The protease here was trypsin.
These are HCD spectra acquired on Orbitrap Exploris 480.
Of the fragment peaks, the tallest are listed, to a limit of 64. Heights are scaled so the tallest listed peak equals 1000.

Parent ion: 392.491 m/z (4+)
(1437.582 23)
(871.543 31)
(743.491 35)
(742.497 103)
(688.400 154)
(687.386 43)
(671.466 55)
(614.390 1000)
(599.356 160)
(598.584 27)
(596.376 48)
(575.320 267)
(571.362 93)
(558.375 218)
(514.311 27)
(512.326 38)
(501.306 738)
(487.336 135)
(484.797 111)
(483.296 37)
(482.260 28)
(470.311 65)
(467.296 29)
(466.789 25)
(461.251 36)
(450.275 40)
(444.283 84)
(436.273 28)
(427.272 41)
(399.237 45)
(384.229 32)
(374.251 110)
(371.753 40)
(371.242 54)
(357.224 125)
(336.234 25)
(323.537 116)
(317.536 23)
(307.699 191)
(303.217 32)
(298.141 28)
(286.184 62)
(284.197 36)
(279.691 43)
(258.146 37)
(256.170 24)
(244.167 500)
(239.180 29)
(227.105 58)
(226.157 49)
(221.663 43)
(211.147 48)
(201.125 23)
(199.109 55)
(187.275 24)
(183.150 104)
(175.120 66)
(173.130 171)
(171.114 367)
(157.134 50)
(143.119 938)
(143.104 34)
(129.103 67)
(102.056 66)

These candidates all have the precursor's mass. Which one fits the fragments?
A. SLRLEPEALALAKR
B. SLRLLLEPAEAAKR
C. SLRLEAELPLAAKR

Answer: A, SLRLEPEALALAKR. Matched b and y fragment ions: 18 for A, 6 for B and 11 for C.

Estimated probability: 99%
Fragment matches:
- immonium E, 102.06
- a2, 173.13
- y1, 175.12
- b2, 201.13
- y5^2, 279.69
- y2-NH3, 286.18
- int(PEA), 298.14
- y2, 303.22
- y9^3, 323.54
- y6^2, 336.23
- b3, 357.22
- y7^2, 371.75
- y3, 374.25
- int(RLE), 399.24
- y8-H2O^2, 427.27
- y8^2, 436.27
- b4, 470.31
- int(PEALA), 482.26
- y9^2, 484.80
- y4, 487.34
- y5, 558.38
- a5, 571.36
- b5, 599.36
- y6, 671.47
- b13-NH3^2, 688.40
- y7, 742.50
- y8, 871.54